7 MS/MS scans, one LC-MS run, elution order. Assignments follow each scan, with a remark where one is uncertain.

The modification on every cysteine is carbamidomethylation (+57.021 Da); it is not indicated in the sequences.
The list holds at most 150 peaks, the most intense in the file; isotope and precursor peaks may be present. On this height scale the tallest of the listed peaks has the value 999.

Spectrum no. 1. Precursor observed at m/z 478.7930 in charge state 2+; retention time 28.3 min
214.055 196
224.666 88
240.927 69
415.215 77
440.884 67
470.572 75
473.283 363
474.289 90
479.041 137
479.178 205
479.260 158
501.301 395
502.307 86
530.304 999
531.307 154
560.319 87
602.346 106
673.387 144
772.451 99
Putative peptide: ALVATPGK(+72.02)K
Probability: 80%
Other candidates: ALVATPGKK(+72.02) - 5%
The peaks do not settle the modification site.
Labelled peaks under the best match:
m/z 501.301: y4
m/z 502.307: y4 isotope
m/z 602.346: y5
m/z 673.387: y6
m/z 772.451: y7

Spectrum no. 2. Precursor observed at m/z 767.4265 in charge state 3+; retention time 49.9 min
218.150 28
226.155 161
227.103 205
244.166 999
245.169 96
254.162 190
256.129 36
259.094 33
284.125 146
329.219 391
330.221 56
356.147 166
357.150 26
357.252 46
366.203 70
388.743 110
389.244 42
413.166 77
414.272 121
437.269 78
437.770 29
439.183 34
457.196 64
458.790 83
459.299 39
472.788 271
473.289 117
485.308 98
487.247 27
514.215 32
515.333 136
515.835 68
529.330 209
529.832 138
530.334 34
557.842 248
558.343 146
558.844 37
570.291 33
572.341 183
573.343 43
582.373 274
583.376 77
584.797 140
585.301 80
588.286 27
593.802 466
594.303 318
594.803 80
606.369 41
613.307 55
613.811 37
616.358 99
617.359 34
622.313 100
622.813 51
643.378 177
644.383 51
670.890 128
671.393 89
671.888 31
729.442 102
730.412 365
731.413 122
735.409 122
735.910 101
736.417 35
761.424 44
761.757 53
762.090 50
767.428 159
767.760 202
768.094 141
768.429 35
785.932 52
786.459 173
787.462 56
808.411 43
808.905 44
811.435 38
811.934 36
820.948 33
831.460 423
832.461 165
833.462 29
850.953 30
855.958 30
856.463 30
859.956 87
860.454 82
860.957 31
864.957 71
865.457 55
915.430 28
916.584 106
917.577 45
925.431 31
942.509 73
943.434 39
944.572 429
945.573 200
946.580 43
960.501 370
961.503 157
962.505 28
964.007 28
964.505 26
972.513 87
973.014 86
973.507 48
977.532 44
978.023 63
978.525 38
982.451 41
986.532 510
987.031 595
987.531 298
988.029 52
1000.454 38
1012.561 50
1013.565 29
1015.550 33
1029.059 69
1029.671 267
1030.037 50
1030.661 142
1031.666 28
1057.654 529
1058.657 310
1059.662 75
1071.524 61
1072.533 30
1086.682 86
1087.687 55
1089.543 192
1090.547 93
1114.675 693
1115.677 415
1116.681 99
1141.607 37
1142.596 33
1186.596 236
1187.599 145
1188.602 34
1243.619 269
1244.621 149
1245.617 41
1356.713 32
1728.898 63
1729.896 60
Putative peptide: K(+72.02)KPRPPPALGPEETSASAGLPK
Probability: 50%
Other candidates: KK(+72.02)PRPPPALGPEETSASAGLPK - 25%
The peaks do not settle the modification site.
Labelled peaks under the best match:
m/z 226.155: y2-H2O
m/z 227.103: int(PE)
m/z 244.166: y2
m/z 245.169: y2 isotope
m/z 254.162: int(PR)
m/z 259.094: int(EE)
m/z 284.125: int(GPE)
m/z 329.219: b2
m/z 330.221: b2 isotope
m/z 356.147: int(PEE)
m/z 357.150: int(PEE) isotope
m/z 357.252: y3
m/z 388.743: b6++
m/z 389.244: b6++ isotope
m/z 413.166: int(GPEE)
m/z 414.272: y4
m/z 437.269: b7++
m/z 437.770: b7++ isotope
m/z 457.196: int(PEET)
m/z 472.788: b8++
m/z 473.289: b8++ isotope
m/z 485.308: y5
m/z 529.330: b9++
m/z 529.832: b9++ isotope
m/z 530.334: b9++ 2nd isotope
m/z 557.842: b10++
m/z 558.343: b10++ isotope
m/z 558.844: b10++ 2nd isotope
m/z 572.341: y6
m/z 573.343: y6 isotope
m/z 582.373: b4
m/z 583.376: b4 isotope
m/z 584.797: y12-H2O++
m/z 585.301: y12-H2O++ isotope
m/z 593.802: y12++
m/z 594.303: y12++ isotope
m/z 594.803: y12++ 2nd isotope
m/z 606.369: b11++
m/z 613.307: y13-H2O++
m/z 613.811: y13-H2O++ isotope
m/z 616.358: int(PRPPPA)
m/z 617.359: int(PRPPPA) isotope
m/z 622.313: y13++
m/z 622.813: y13++ isotope
m/z 643.378: y7
m/z 644.383: y7 isotope
m/z 670.890: b12++
m/z 671.393: b12++ isotope
m/z 671.888: b12++ 2nd isotope
m/z 730.412: y8
m/z 731.413: y8 isotope
m/z 735.409: b13++
m/z 735.910: b13++ isotope
m/z 736.417: b13++ 2nd isotope
m/z 761.424: p-H2O+++
m/z 761.757: p-H2O+++ isotope
m/z 762.090: p-H2O+++ 2nd isotope
m/z 767.428: p+++
m/z 767.760: p+++ isotope
m/z 768.094: p+++ 2nd isotope
m/z 768.429: p+++ 3rd isotope
m/z 785.932: b14++
m/z 811.435: y17++
m/z 811.934: y17++ isotope
m/z 831.460: y9
m/z 832.461: y9 isotope
m/z 833.462: y9 2nd isotope
m/z 850.953: y18-H2O++
m/z 855.958: b16-H2O++
m/z 856.463: b16-H2O++ isotope
m/z 859.956: y18++
m/z 860.454: y18++ isotope
m/z 860.957: y18++ 2nd isotope
m/z 944.572: b8
m/z 945.573: b8 isotope
m/z 946.580: b8 2nd isotope
m/z 960.501: y10
m/z 961.503: y10 isotope
m/z 962.505: y10 2nd isotope
m/z 964.007: b19-NH3++
m/z 964.505: b19-NH3++ isotope
m/z 972.513: b19++
m/z 973.014: b19++ isotope
m/z 973.507: b19++ 2nd isotope
m/z 977.532: y20-H2O++
m/z 978.023: y20-NH3++
m/z 978.525: y20-NH3++ isotope
m/z 986.532: y20++
m/z 987.031: y20++ isotope
m/z 987.531: y20++ 2nd isotope
m/z 988.029: y20++ 3rd isotope
m/z 1029.059: b20++
m/z 1057.654: b9
m/z 1058.657: b9 isotope
m/z 1059.662: b9 2nd isotope
m/z 1071.524: y11-H2O
m/z 1072.533: y11-H2O isotope
m/z 1086.682: a10
m/z 1087.687: a10 isotope
m/z 1089.543: y11
m/z 1090.547: y11 isotope
m/z 1114.675: b10
m/z 1115.677: b10 isotope
m/z 1116.681: b10 2nd isotope
m/z 1186.596: y12
m/z 1187.599: y12 isotope
m/z 1188.602: y12 2nd isotope
m/z 1243.619: y13
m/z 1244.621: y13 isotope
m/z 1245.617: y13 2nd isotope
m/z 1356.713: y14

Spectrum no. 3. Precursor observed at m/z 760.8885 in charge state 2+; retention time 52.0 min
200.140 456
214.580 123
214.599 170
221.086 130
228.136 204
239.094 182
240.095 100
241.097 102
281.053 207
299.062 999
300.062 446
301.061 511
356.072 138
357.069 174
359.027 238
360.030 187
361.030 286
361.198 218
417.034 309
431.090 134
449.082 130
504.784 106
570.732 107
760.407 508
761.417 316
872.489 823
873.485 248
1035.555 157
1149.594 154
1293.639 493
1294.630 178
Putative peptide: NIGSNYPEK(+72.02)LSAR
Probability: 35%
Labelled peaks:
m/z 200.140: a2
m/z 228.136: b2
m/z 872.489: y7
m/z 873.485: y7 isotope
m/z 1035.555: y8
m/z 1149.594: y9
m/z 1293.639: y11

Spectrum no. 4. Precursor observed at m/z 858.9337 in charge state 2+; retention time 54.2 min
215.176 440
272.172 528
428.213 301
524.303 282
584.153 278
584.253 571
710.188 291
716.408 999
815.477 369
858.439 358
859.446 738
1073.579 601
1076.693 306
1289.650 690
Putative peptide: TPTQTN(+0.98)GSNVPFK(+72.02)PR
Probability: 40%
Labelled peaks:
m/z 272.172: y2
m/z 428.213: b4
m/z 716.408: y5
m/z 815.477: y6
m/z 1073.579: y9
m/z 1289.650: y11

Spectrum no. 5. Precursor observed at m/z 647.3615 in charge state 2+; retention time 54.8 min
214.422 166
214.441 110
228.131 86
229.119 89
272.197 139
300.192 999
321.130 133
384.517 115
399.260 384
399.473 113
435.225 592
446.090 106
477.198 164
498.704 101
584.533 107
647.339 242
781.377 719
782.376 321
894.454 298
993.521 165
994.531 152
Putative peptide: VK(+72.02)VLPTYDASK picked at isotope +1
Probability: 40%
Labelled peaks:
m/z 272.197: a2
m/z 300.192: b2
m/z 399.260: b3
m/z 477.198: int(PTYD)
m/z 781.377: y7
m/z 782.376: y7 isotope
m/z 894.454: y8
m/z 993.521: y9
m/z 994.531: y9 isotope

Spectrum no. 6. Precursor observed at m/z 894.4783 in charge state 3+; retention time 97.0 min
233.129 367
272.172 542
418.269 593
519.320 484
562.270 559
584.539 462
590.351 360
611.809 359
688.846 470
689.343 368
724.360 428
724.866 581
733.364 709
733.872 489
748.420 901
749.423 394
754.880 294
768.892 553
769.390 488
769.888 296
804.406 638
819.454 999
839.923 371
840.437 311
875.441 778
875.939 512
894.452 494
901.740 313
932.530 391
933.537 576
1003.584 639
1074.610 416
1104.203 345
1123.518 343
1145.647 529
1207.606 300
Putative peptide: KVEHEISEGNVATAAAAALASAATK(+72.02)AK
Probability: 35%
Labelled peaks:
m/z 418.269: y3
m/z 519.320: y4
m/z 562.270: b10++
m/z 590.351: y5
m/z 611.809: b11++
m/z 688.846: b13-H2O++
m/z 689.343: b13-H2O++ isotope
m/z 724.360: b14-H2O++
m/z 724.866: b14-NH3++
m/z 733.364: b14++
m/z 733.872: b14++ isotope
m/z 748.420: y7
m/z 749.423: y7 isotope
m/z 768.892: b15++
m/z 769.390: b15++ isotope
m/z 769.888: b15++ 2nd isotope
m/z 804.406: b16++
m/z 819.454: y8
m/z 839.923: b17++
m/z 875.441: b18++
m/z 875.939: b18++ isotope
m/z 932.530: y9
m/z 1003.584: y10
m/z 1074.610: y11
m/z 1123.518: b10
m/z 1145.647: y12

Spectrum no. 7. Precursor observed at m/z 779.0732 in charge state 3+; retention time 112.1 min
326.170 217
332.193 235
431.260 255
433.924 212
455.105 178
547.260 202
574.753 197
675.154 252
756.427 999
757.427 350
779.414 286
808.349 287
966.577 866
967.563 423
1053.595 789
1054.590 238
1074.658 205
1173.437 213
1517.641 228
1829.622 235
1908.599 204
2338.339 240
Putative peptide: NTDK(+72.02)NYLNFVSPLPDIVGQK picked at isotope +1
Probability: 40%
Labelled peaks:
m/z 326.170: int(LPD)
m/z 332.193: y3
m/z 431.260: y4
m/z 756.427: y7
m/z 757.427: y7 isotope
m/z 808.349: b6
m/z 1053.595: y10
m/z 1054.590: y10 isotope

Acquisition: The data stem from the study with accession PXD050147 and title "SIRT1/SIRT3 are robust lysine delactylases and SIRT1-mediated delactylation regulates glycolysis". The sample was prepared from Homo sapiens. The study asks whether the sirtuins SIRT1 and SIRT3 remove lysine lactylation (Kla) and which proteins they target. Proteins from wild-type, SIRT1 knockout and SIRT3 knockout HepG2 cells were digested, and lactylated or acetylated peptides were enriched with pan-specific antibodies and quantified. Experimental condition: strain: HepG2; material: cells; health: hepatoblastoma; genotype: SIRT1 knockout; extract: lysine lactylation peptide enrichment (pan anti-Kla). Protease for the digest: trypsin. The fragmentation method was HCD, and the measurements were made on Q Exactive HF.